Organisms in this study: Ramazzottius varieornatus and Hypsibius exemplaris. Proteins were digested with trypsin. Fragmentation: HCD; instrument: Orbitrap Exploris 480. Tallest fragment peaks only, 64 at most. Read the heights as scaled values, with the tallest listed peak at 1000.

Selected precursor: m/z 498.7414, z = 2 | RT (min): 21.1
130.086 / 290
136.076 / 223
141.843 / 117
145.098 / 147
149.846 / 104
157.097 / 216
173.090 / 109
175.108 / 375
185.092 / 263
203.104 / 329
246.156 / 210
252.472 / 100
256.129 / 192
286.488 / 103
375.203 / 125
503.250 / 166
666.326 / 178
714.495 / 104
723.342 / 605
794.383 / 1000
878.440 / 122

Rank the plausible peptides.
TTAGYQEAR
Estimated probability: 99%
Also possible: none

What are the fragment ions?
immonium Y 136.076; a_2 175.108; b_2-H2O 185.092; b_2 203.104; y_2 246.156; b_3-H2O 256.129; y_3 375.203; y_4 503.250; y_5 666.326; y_6 723.342; y_7 794.383